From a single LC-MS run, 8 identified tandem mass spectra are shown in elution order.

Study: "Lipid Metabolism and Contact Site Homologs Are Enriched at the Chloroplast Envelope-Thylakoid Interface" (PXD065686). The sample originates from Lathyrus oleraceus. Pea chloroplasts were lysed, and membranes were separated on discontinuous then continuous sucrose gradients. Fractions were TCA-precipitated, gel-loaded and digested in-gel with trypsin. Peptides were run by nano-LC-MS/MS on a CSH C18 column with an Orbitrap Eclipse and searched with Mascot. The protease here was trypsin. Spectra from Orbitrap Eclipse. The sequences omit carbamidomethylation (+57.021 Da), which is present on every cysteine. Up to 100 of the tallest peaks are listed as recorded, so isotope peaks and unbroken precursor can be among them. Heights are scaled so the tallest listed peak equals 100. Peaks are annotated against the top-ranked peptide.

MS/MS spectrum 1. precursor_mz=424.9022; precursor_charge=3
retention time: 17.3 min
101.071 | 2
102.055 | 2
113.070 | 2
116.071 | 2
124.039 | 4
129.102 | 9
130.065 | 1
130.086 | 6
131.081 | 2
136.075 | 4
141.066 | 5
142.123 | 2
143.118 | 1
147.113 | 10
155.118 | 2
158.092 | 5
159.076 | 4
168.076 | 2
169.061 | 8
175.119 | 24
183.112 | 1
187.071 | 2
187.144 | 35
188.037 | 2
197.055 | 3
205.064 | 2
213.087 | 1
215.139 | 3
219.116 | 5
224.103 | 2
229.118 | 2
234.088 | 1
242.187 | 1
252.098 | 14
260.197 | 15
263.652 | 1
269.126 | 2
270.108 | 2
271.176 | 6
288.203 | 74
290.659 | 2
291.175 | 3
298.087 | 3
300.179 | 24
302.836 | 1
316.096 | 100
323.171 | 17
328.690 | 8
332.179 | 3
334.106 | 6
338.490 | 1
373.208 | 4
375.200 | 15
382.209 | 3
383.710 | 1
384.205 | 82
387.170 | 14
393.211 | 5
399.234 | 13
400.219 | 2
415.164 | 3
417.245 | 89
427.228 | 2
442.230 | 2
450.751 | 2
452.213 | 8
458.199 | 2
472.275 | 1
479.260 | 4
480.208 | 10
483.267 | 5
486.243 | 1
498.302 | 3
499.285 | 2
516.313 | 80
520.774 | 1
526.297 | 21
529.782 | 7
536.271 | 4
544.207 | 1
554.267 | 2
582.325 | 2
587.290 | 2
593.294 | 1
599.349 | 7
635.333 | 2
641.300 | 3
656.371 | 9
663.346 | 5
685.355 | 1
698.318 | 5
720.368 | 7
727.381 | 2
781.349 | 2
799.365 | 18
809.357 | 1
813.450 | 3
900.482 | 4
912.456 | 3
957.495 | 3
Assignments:
  147.113 y1+ +K
  260.197 y2+ +L
  472.275 y4+ +PD
  813.450 y7+ +GQR
  900.482 y8+ +S
  450.751 y8++
  479.260 y9++ +G
  529.782 y10++ +T
  215.139 b2+ +TI
  373.208 b4+ +TG
  129.102 y1-H2O+
  130.086 y1-NH3+
  242.187 y2-H2O+
  520.774 y10-H2O++
  442.230 b5-H2O+
  187.144 a2+
  101.071 Imm-Q
ID: TITGSGQRPDLK (confidence 0.90)
Chemical formula: C53H93N17O19 | Monoisotopic mass: 1271.6834 Da | Bond coverage: 7 of 11 | Neutral mass: 1271.685 Da
Probably co-isolated: EGM[Oxidation]VELR (2+), giving y1+ 175.119, b2+ 187.071, y2+ 288.203, b3+ 334.106, y3+ 417.245, y4+ 516.313, y5+ 663.346, y6+ 720.368

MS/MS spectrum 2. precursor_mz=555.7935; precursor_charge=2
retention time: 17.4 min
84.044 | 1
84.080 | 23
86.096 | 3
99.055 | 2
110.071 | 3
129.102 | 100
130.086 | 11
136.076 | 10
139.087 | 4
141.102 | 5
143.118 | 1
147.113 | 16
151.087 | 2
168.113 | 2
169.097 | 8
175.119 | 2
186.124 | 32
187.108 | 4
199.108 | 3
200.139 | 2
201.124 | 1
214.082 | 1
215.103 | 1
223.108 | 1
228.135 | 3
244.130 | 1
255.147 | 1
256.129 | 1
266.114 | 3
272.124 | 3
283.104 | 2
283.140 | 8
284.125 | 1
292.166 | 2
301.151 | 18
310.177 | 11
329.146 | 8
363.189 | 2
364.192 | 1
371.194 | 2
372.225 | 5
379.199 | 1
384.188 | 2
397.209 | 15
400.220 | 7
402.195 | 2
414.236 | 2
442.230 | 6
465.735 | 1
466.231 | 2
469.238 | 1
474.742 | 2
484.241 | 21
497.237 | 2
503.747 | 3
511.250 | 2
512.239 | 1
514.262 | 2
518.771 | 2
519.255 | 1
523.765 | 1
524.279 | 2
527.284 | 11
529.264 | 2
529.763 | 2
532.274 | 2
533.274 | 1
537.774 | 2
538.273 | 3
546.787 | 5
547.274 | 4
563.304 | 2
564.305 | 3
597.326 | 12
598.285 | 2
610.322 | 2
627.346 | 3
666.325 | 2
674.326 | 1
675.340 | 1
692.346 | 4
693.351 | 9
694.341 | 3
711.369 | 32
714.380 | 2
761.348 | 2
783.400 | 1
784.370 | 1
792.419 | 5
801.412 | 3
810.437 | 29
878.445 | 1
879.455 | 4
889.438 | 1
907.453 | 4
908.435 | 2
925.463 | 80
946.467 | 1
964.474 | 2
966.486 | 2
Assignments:
  147.113 y1+ +K
  310.177 y2+ +Y
  397.209 y3+ +S
  484.241 y4+ +S
  597.326 y5+ +L
  711.369 y6+ +N
  810.437 y7+ +V
  925.463 y8+ +D
  527.284 y9++ +K
  186.124 b2+ +GK
  301.151 b3+ +D
  400.220 b4+ +V
  514.262 b5+ +N
  627.346 b6+ +L
  714.380 b7+ +S
  801.412 b8+ +S
  964.474 b9+ +Y
  129.102 y1-H2O+
  130.086 y1-NH3+
  292.166 y2-H2O+
  379.199 y3-H2O+
  466.231 y4-H2O+
  693.351 y6-H2O+
  694.341 y6-NH3+
  792.419 y7-H2O+
  907.453 y8-H2O+
  908.435 y8-NH3+
  518.771 y9-NH3++
  168.113 b2-H2O+
  169.097 b2-NH3+
  283.140 b3-H2O+
  284.125 b3-NH3+
  497.237 b5-NH3+
  610.322 b6-NH3+
  783.400 b8-H2O+
  946.467 b9-H2O+
  372.225 a4+
  546.787 precursor-H2O++
  187.108 int DV-CO
  200.139 int NL-CO
  201.124 int LS
  215.103 int DV
  228.135 int NL
  244.130 int KD
  329.146 int DVN
  414.236 int VNLS
  442.230 int DVNL
  84.080 Imm-K-NH3
  86.096 Imm-L/I
  136.076 Imm-Y
ID: GKDVNLSSYK (confidence 0.99)
Chemical formula: C48H79N13O17 | Monoisotopic mass: 1109.5717 Da | Bond coverage: 9 of 9 | Neutral mass: 1109.572 Da

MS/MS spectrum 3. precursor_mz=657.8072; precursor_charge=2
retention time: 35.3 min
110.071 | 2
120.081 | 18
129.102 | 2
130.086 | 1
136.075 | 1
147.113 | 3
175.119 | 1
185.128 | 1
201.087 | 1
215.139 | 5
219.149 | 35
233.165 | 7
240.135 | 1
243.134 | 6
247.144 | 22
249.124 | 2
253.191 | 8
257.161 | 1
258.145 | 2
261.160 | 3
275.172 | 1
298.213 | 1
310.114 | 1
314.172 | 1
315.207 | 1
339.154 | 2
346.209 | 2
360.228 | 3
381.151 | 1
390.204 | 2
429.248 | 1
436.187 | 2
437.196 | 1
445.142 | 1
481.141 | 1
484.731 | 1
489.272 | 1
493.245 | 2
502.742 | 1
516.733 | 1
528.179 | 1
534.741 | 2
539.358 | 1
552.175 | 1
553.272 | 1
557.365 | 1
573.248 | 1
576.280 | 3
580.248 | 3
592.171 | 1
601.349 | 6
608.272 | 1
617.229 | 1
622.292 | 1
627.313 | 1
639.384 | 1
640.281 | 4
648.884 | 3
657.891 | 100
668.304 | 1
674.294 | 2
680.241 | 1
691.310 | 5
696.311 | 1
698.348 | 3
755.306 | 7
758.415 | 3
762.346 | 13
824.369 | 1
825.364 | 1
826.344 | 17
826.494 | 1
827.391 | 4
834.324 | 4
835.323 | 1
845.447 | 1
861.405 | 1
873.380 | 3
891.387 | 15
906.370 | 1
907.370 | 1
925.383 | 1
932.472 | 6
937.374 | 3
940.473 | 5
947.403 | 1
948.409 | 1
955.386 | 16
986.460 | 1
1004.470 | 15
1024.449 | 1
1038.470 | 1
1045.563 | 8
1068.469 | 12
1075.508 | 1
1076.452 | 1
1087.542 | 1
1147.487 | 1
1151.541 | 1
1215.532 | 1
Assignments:
  147.113 y1+ +K
  275.172 y2+ +Q
  346.209 y3+ +A
  493.245 y4+ +M[Oxidation]
  640.281 y5+ +M[Oxidation]
  755.306 y6+ +D
  826.344 y7+ +A
  955.386 y8+ +E
  1068.469 y9+ +L
  534.741 y9++
  1215.532 y10+ +F
  608.272 y10++
  247.144 b2+ +VF
  360.228 b3+ +L
  489.272 b4+ +E
  129.102 y1-H2O+
  130.086 y1-NH3+
  257.161 y2-H2O+
  258.145 y2-NH3+
  429.248 y4-CH4SO+
  576.280 y5-CH4SO+
  691.310 y6-CH4SO+
  762.346 y7-CH4SO+
  891.387 y8-CH4SO+
  937.374 y8-H2O+
  1004.470 y9-CH4SO+
  502.742 y9-CH4SO++
  1151.541 y10-CH4SO+
  219.149 a2+
  201.087 int EA
  215.139 int LE-CO
  233.165 int FL-CO
  243.134 int LE
  261.160 int FL
  314.172 int LEA
  390.204 int FLE
  481.141 int ADM[Oxidation]M[Oxidation]
  120.081 Imm-F
ID: VFLEADM[Oxidation]M[Oxidation]AQK (confidence 0.99)
Chemical formula: C56H91N13O19S2 | Monoisotopic mass: 1313.5996 Da | Bond coverage: 10 of 10 | Neutral mass: 1313.600 Da

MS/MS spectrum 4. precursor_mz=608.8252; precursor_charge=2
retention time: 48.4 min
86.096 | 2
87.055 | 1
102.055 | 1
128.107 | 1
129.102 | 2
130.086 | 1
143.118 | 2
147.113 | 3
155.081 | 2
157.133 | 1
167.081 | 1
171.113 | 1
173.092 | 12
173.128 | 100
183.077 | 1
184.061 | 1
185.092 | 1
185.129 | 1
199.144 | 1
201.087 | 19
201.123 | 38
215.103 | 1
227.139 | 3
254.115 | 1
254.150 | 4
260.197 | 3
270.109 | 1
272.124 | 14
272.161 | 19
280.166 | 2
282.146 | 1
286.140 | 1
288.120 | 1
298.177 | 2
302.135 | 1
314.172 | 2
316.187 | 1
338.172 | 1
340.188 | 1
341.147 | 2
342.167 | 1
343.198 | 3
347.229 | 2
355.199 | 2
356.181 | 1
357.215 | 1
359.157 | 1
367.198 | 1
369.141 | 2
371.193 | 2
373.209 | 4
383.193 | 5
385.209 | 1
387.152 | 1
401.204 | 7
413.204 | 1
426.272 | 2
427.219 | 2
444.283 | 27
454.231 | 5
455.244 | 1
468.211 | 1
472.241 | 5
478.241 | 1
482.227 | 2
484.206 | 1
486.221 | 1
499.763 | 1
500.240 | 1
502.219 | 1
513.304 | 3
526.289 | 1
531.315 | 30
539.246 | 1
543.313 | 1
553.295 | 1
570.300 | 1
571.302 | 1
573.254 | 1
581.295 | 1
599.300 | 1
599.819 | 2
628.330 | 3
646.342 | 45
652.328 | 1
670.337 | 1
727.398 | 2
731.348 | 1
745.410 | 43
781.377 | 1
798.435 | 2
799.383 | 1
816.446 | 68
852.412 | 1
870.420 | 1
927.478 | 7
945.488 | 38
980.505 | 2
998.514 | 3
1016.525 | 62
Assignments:
  147.113 y1+ +K
  260.197 y2+ +L
  347.229 y3+ +S
  444.283 y4+ +P
  531.315 y5+ +S
  646.342 y6+ +D
  745.410 y7+ +V
  373.209 y7++
  816.446 y8+ +A
  945.488 y9+ +E
  1016.525 y10+ +A
  201.123 b2+ +SL
  272.161 b3+ +A
  401.204 b4+ +E
  472.241 b5+ +A
  870.420 b9+
  129.102 y1-H2O+
  130.086 y1-NH3+
  426.272 y4-H2O+
  513.304 y5-H2O+
  628.330 y6-H2O+
  727.398 y7-H2O+
  798.435 y8-H2O+
  927.478 y9-H2O+
  998.514 y10-H2O+
  499.763 y10-H2O++
  254.150 b3-H2O+
  383.193 b4-H2O+
  454.231 b5-H2O+
  553.295 b6-H2O+
  852.412 b9-H2O+
  173.128 a2+
  599.819 precursor-H2O++
  143.118 int AV-CO
  157.133 int LA-CO
  167.081 int SP-H2O
  171.113 int AV
  173.092 int AE-CO
  183.077 int AE-H2O
  185.092 int SP
  185.129 int LA
  201.087 int AE
  215.103 int VD
  254.115 int AEA-H2O
  272.124 int AEA
  280.166 int PSL-H2O
  286.140 int AVD
  298.177 int PSL
  302.135 int VDS
  314.172 int LAE
  371.193 int AEAV
  385.209 int LAEA
  387.152 int DSPS
  86.096 Imm-L/I
  102.055 Imm-E
ID: SLAEAVDSPSLK (confidence 0.99)
Chemical formula: C52H89N13O20 | Monoisotopic mass: 1215.6347 Da | Bond coverage: 10 of 11 | Neutral mass: 1215.636 Da

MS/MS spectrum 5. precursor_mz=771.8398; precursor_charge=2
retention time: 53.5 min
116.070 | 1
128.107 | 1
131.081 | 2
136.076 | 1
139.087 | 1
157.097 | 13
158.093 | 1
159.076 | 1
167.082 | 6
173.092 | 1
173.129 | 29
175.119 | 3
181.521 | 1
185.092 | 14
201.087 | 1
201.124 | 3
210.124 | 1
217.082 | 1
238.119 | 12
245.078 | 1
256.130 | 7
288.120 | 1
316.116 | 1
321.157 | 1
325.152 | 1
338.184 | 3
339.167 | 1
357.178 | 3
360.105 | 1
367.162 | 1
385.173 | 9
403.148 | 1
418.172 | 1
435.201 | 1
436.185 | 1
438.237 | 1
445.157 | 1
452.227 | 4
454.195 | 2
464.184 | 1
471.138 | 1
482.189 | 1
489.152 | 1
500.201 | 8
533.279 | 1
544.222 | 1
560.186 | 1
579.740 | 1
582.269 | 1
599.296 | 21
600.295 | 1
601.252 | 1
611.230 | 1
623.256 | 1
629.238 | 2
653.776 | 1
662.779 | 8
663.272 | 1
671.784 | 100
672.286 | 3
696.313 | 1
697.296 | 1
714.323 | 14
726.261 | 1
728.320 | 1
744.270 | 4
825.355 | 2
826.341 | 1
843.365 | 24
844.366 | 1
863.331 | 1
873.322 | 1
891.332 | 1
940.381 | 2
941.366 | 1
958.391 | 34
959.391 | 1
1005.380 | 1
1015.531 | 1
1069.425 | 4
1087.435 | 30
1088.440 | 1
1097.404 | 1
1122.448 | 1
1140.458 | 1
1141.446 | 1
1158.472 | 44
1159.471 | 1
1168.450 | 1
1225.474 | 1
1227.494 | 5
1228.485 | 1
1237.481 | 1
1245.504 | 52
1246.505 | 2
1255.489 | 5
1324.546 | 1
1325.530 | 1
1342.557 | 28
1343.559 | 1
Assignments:
  175.119 y1+ +R
  338.184 y2+ +Y
  452.227 y3+ +N
  599.296 y4+ +F
  714.323 y5+ +D
  843.365 y6+ +E
  958.391 y7+ +D
  1087.435 y8+ +E
  544.222 y8++
  1158.472 y9+ +A
  579.740 y9++
  1245.504 y10+ +S
  623.256 y10++
  1342.557 y11+ +P
  671.784 y11++
  728.320 y12++ +I
  201.124 b2+ +SI
  158.093 y1-NH3+
  321.157 y2-NH3+
  435.201 y3-NH3+
  582.269 y4-NH3+
  696.313 y5-H2O+
  697.296 y5-NH3+
  825.355 y6-H2O+
  826.341 y6-NH3+
  940.381 y7-H2O+
  941.366 y7-NH3+
  1069.425 y8-H2O+
  1140.458 y9-H2O+
  1141.446 y9-NH3+
  1227.494 y10-H2O+
  1324.546 y11-H2O+
  1325.530 y11-NH3+
  662.779 y11-H2O++
  663.272 y11-NH3++
  438.237 b5-H2O+
  173.129 a2+
  131.081 int SA-CO
  157.097 int PS-CO
  159.076 int SA
  167.082 int PS-H2O
  173.092 int AE-CO
  185.092 int PS
  201.087 int AE
  217.082 int ED-CO
  238.119 int PSA-H2O
  245.078 int ED
  256.130 int PSA
  288.120 int SAE
  316.116 int AED
  360.105 int DED
  385.173 int PSAE
  403.148 int SAED
  445.157 int AEDE
  500.201 int PSAED
  629.238 int PSAEDE
  136.076 Imm-Y
  600.295 y4+ isotope
  672.286 y11++ isotope
  844.366 y6+ isotope
  959.391 y7+ isotope
  1088.440 y8+ isotope
  1159.471 y9+ isotope
  1246.505 y10+ isotope
  1343.559 y11+ isotope
ID: SIPSAEDEDFNYR (confidence 0.99)
Chemical formula: C66H95N17O26 | Monoisotopic mass: 1541.6634 Da | Bond coverage: 12 of 12 | Neutral mass: 1541.665 Da

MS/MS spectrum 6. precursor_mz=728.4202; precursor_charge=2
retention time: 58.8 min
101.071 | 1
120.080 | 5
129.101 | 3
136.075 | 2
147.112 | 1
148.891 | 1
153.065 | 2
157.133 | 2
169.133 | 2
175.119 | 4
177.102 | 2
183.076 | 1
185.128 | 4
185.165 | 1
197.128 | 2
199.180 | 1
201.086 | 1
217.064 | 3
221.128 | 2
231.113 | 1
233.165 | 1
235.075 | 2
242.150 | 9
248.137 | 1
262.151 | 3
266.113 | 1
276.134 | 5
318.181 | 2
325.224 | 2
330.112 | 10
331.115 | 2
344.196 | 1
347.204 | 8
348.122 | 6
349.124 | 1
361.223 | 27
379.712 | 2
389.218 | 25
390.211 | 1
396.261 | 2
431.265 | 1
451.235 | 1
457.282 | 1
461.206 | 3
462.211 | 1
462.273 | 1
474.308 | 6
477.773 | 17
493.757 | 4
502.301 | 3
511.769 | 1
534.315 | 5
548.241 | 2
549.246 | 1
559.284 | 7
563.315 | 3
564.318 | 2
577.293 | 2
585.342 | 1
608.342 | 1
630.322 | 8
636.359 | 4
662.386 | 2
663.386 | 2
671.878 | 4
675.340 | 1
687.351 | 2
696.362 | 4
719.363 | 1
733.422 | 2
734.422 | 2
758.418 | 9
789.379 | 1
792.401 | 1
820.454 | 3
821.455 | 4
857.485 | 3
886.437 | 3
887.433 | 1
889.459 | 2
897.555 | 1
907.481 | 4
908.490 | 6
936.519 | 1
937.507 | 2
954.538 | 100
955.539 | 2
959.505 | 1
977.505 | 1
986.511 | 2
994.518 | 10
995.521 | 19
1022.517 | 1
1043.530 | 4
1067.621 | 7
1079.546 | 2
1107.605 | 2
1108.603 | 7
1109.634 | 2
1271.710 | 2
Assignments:
  175.119 y1+ +R
  347.204 y3+ +TA
  559.284 y5+ +PD
  630.322 y6+ +A
  758.418 y7+ +K
  379.712 y7++
  857.485 y8+ +V
  954.538 y9+ +P
  477.773 y9++
  1067.621 y10+ +I
  534.315 y10++
  1271.710 y12+ +GF
  636.359 y12++
  671.878 y13++ +A
  185.128 b2+ +IA
  242.150 b3+ +G
  389.218 b4+ +F
  502.301 b5+ +I
  897.555 b9+
  1109.634 b11+ +PD
  936.519 y9-H2O+
  937.507 y9-NH3+
  157.133 a2+
  361.223 a4+
  474.308 a5+
  169.133 int PV-CO
  197.128 int PV
  276.134 int AGF
  318.181 int GFI
  325.224 int PVK
  396.261 int PVKA
  457.282 int FIPV
  608.342 int PVKAPD
  120.080 Imm-F
  955.539 y9+ isotope
ID: IAGFIPVKAPDTAR (confidence 0.99)
Chemical formula: C67H110N18O18 | Monoisotopic mass: 1454.8245 Da | Bond coverage: 11 of 13 | Neutral mass: 1454.826 Da

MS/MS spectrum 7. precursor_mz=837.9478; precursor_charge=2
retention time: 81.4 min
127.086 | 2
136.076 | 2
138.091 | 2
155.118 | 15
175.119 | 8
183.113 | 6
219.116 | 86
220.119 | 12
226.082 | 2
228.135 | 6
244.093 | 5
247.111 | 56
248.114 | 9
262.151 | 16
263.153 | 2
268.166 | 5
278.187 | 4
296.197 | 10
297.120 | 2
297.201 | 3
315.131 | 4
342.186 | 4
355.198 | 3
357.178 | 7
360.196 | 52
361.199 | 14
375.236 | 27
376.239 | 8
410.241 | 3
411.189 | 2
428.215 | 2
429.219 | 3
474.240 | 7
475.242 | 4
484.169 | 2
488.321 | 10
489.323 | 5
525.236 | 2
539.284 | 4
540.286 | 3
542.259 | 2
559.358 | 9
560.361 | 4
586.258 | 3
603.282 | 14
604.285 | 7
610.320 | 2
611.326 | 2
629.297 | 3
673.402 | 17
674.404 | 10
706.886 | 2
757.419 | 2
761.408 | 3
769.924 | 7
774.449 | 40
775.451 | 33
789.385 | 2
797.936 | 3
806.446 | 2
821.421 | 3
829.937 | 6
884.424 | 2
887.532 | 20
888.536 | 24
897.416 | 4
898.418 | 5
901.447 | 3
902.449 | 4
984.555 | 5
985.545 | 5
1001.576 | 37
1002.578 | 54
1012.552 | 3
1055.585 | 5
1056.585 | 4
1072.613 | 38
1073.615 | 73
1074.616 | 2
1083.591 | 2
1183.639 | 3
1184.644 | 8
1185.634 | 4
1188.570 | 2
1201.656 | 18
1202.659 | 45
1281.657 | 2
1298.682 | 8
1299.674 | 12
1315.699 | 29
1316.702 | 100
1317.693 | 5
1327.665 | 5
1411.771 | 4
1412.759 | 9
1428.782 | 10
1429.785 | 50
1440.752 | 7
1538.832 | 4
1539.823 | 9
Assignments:
  175.119 y1+ +R
  262.151 y2+ +S
  375.236 y3+ +L
  488.321 y4+ +I
  559.358 y5+ +A
  673.402 y6+ +N
  774.449 y7+ +T
  887.532 y8+ +L
  1001.576 y9+ +N
  1072.613 y10+ +A
  1201.656 y11+ +E
  1315.699 y12+ +N
  1428.782 y13+ +L
  247.111 b2+ +M[Oxidation]V
  360.196 b3+ +L
  474.240 b4+ +N
  603.282 b5+ +E
  901.447 b8+ +ANL
  757.419 y7-NH3+
  984.555 y9-NH3+
  1055.585 y10-NH3+
  1183.639 y11-H2O+
  1298.682 y12-NH3+
  183.113 b2-CH4SO+
  296.197 b3-CH4SO+
  342.186 b3-H2O+
  410.241 b4-CH4SO+
  539.284 b5-CH4SO+
  586.258 b5-NH3+
  610.320 b6-CH4SO+
  884.424 b8-NH3+
  219.116 a2+
  226.082 int NE-H2O
  228.135 int LN
  244.093 int NE
  297.120 int NEA-H2O
  315.131 int NEA
  357.178 int LNE
  428.215 int LNEA
  220.119 a2+ isotope
  248.114 b2+ isotope
  263.153 y2+ isotope
  297.201 b3-CH4SO+ isotope
  361.199 b3+ isotope
  376.239 y3+ isotope
  475.242 b4+ isotope
  489.323 y4+ isotope
  540.286 b5-CH4SO+ isotope
  560.361 y5+ isotope
  604.285 b5+ isotope
  674.404 y6+ isotope
  775.451 y7+ isotope
  902.449 b8+ isotope
  1056.585 y10-NH3+ isotope
  1299.674 y12-NH3+ isotope
ID: M[Oxidation]VLNEANLTNAILSR (confidence 0.99)
Chemical formula: C70H123N21O24S | Monoisotopic mass: 1673.8771 Da | Bond coverage: 13 of 14 | Neutral mass: 1673.881 Da

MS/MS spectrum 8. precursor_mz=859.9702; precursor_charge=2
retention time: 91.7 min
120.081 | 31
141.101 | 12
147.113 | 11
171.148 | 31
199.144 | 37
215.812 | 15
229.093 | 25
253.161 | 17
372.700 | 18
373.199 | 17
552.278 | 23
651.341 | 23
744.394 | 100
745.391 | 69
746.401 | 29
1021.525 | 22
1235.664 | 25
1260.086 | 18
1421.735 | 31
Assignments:
  147.113 y1+ +K
  552.278 y5+
  651.341 y6+ +V
  1021.525 y9+ +QEI
  1235.664 y11+ +TL
  1421.735 y13+ +GE
  199.144 b2+ +VV
  171.148 a2+
  120.081 Imm-F
ID: VVVGETLQEIVFNSGK (confidence 0.90)
Chemical formula: C77H127N19O25 | Monoisotopic mass: 1717.9251 Da | Bond coverage: 7 of 15 | Neutral mass: 1717.926 Da